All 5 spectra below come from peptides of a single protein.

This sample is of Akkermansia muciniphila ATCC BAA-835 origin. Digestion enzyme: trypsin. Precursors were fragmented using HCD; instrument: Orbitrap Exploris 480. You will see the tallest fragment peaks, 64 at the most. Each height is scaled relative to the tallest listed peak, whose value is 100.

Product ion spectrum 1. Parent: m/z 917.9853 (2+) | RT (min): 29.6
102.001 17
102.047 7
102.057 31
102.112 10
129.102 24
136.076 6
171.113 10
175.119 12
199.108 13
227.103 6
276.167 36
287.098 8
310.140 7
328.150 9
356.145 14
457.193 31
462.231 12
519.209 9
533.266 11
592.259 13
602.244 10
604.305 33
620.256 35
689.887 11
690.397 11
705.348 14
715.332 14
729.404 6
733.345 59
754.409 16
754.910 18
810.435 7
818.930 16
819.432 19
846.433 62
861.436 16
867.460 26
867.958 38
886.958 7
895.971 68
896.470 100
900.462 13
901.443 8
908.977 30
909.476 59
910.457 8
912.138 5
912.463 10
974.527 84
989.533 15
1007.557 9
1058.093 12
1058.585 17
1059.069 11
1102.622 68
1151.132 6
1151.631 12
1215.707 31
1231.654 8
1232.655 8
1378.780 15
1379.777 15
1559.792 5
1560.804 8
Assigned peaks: 175.119 y1, 276.167 y2, 462.231 y4, 533.266 y5, 604.305 y6, 846.433 y8, 974.527 y9, 1215.707 y11, 1378.780 y12, 689.887 y12^2, 754.409 y13^2, 818.930 y14^2, 867.460 y15^2, 199.108 b2, 328.150 b3, 457.193 b4, 620.256 b5, 733.345 b6, 861.436 b7, 989.533 b8, 1102.622 b9, 1231.654 b10, 1559.792 b14, 310.140 b3-H2O, 602.244 b5-H2O, 715.332 b6-H2O, 171.113 a2, 592.259 a5, 705.348 a6, 908.977 precursor-H2O^2, 909.476 precursor-NH3^2, 227.103 int PE, 356.145 int PEE, 519.209 int PEEY, 102.057 imm. E, 136.076 imm. Y, 754.910 y13^2 isotope, 819.432 y14^2 isotope, 867.958 y15^2 isotope, 1232.655 b10 isotope, 1379.777 y12 isotope, 1560.804 b14 isotope
Plausible peptides:
1. TPEEYLKKLEAAGETR: confident

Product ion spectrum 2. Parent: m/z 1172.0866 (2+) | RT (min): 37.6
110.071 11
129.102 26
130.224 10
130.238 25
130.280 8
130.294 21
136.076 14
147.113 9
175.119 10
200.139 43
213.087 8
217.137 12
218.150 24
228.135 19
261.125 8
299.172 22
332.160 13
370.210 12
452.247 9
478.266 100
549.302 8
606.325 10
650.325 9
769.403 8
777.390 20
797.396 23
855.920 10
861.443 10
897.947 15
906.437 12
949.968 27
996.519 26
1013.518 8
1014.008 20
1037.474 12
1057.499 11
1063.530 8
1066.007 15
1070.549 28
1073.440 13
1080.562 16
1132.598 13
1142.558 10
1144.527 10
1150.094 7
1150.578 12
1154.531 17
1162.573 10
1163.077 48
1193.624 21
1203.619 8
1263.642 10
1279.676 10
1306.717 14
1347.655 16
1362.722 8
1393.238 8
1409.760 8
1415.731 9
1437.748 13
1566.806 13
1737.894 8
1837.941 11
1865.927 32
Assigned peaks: 147.113 y1, 218.150 y2, 478.266 y4, 549.302 y5, 606.325 y6, 777.390 y8, 906.437 y9, 1037.474 y10, 1263.642 y12, 1362.722 y13, 650.325 b6, 797.396 b7, 1080.562 b10, 1193.624 b11, 1306.717 b12, 1437.748 b13, 1566.806 b14, 897.947 b17^2, 1865.927 b18, 1063.530 b20^2, 129.102 y1-H2O, 200.139 y2-H2O, 769.403 a7, 1409.760 a13, 1837.941 a18, 1163.077 precursor-H2O^2, 261.125 int PY, 332.160 int SFP, 136.076 imm. Y
Plausible peptides:
1. RYGVSSFPSVLLMEGNGAPYAK: fairly confident

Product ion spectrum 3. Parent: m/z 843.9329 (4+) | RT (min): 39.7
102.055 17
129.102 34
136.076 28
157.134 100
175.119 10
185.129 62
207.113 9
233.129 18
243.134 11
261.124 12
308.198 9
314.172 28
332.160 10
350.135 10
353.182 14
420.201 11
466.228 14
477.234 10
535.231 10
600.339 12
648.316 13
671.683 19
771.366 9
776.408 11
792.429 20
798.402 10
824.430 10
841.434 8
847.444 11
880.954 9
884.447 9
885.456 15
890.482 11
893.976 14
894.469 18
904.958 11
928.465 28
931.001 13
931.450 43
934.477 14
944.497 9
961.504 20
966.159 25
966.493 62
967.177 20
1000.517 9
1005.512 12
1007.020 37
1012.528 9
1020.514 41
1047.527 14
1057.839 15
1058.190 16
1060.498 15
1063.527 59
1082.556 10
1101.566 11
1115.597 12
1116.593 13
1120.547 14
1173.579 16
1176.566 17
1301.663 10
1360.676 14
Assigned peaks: 175.119 y1, 420.201 y3, 535.231 y4, 648.316 y5, 931.450 y7, 466.228 y7^2, 1060.498 y8, 1173.579 y9, 1301.663 y10, 893.976 y15^2, 1007.020 y17^2, 671.683 y17^3, 885.456 y23^3, 928.465 y24^3, 966.159 y25^3, 1020.514 y26^3, 1063.527 y27^3, 185.129 b2, 314.172 b3, 477.234 b4, 1360.676 b12, 841.434 y14-H2O^2, 157.134 a2, 243.134 int LE, 102.055 imm. E, 136.076 imm. Y, 966.493 y25^3 isotope
Plausible peptides:
1. ALEYLEIARDADPESQAAKKLEPWIDNMR: confident

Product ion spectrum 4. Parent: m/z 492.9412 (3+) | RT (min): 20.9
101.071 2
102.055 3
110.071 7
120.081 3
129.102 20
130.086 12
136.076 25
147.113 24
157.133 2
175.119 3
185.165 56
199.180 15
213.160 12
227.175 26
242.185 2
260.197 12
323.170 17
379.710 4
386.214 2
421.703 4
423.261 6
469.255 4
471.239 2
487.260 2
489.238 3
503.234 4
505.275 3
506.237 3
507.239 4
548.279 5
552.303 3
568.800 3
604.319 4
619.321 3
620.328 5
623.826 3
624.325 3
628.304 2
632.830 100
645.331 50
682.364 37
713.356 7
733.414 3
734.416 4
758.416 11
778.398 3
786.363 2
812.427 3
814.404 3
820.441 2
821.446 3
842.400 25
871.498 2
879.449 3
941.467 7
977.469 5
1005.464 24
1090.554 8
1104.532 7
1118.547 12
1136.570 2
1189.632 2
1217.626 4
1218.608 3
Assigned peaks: 147.113 y1, 260.197 y2, 423.261 y3, 552.303 y4, 778.398 y6, 879.449 y7, 568.800 y9^2, 604.319 y10^2, 632.830 y11^2, 682.364 y12^2, 213.160 b2, 1217.626 b11, 129.102 y1-H2O, 130.086 y1-NH3, 1189.632 y10-H2O, 623.826 y11-H2O^2, 185.165 a2, 242.185 a3, 487.260 precursor-NH3^3, 386.214 int GATR, 102.055 imm. E, 136.076 imm. Y, 624.325 y11-H2O^2 isotope
Plausible peptides:
1. IVGATRTPEEYLK: confident

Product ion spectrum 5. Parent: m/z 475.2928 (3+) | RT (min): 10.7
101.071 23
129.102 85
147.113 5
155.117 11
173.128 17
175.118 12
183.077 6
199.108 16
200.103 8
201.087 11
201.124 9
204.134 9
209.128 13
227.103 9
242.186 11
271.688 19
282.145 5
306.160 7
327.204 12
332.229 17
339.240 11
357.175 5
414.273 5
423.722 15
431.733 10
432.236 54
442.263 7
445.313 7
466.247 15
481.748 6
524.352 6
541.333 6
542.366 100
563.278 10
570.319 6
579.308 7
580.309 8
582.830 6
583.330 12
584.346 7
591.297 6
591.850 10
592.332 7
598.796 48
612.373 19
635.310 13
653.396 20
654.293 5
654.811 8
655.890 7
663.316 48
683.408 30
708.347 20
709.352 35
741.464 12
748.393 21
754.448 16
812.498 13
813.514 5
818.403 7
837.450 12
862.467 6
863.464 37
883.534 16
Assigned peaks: 147.113 y1, 204.134 y2, 332.229 y3, 445.313 y4, 542.366 y5, 271.688 y5^2, 741.464 y7, 812.498 y8, 883.534 y9, 591.850 y12^2, 655.890 y13^2, 242.186 b2, 442.263 b4, 541.333 b5, 612.373 b6, 683.408 b7, 754.448 b8, 129.102 y1-H2O, 653.396 y6-NH3, 327.204 y6-NH3^2, 583.330 y12-NH3^2, 414.273 a4, 339.240 int PLK, 101.071 imm. Q
Plausible peptides:
1. LKEAVAAAQPLKGK: confident

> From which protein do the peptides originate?
Thioredoxin domain (Amuc_1841, B2UN47).

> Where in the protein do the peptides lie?
RYGVSSFPSVLLMEGNGAPYAK (107-128), IVGATRTPEEYLK (129-141), TPEEYLKKLEAAGETR (135-150), LKEAVAAAQPLKGK (153-166), ALEYLEIARDADPESQAAKKLEPWIDNMR (279-307).

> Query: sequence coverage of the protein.
Coverage: 87 of 314 residues, 28%.